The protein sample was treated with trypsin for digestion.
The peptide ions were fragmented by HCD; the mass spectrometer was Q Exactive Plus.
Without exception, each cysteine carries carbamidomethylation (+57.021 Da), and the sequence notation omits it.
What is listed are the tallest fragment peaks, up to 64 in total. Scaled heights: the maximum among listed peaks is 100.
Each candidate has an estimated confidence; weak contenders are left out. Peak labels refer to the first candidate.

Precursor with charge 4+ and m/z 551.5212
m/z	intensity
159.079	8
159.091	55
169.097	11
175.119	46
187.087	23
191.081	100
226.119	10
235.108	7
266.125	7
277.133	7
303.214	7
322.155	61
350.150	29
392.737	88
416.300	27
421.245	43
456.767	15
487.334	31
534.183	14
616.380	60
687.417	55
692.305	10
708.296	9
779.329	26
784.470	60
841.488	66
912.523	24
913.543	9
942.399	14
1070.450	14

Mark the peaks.
159.091: imm. W | 169.097: int(PA) | 175.119: y1+ | 226.119: int(AGP) | 235.108: int(AY) | 266.125: int(HQ) | 303.214: y2+ | 322.155: a2+ | 350.150: b2+ | 392.737: y7++ | 416.300: y3+ | 421.245: y8++ | 456.767: y9++ | 487.334: y4+ | 616.380: y5+ | 687.417: y6+ | 692.305: int(PEHQEA) | 784.470: y7+ | 841.488: y8+ | 912.523: y9+

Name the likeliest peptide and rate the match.
YWSPEHQEAYAGPAEALKR, 99%

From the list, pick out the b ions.
b2.

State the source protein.
DUF2093 domain-containing protein (CCNA_02330, A0A0H3CA61), residues 49 to 67.

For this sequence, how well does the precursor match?
The theoretical m/z is 551.5196, which gives an error of +2.8 ppm.